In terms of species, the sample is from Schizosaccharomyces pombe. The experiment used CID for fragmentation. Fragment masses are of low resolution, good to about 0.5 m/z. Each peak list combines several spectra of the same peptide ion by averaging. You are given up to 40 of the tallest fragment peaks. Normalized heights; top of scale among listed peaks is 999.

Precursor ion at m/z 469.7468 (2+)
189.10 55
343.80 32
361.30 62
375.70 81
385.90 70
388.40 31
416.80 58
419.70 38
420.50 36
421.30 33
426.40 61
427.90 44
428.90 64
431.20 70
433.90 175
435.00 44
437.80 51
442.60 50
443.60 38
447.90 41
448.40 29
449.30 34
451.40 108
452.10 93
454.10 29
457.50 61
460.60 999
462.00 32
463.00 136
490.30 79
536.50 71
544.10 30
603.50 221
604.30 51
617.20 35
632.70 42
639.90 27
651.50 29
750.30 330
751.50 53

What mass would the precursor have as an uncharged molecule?
Using (m/z − 1.00728) × 2, the mass is 937.479 Da.

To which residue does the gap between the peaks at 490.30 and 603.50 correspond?
The gap amounts to 113.20; the matching residue is leucine or isoleucine (L/I) at residue mass 113.08.

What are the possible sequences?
{"STM[+15.9949]IETLK": "almost certain"}

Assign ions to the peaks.
189.10 -> b2; 361.30 -> y3; 375.70 -> y6^2; 431.20 -> b4-H2O; 449.30 -> b4; 460.60 -> precursor-H2O^2; 490.30 -> y4; 603.50 -> y5; 750.30 -> y6

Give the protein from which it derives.
Probable pyruvate dehydrogenase protein X component, mitochondrial (SPCC1259.09c, O94709), residues 249 to 256.

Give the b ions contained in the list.
b2 and b4.

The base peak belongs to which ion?
At m/z 460.60: precursor-H2O^2, corresponding to the whole peptide after loss of water.

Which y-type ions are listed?
y3, y4, y5 and y6.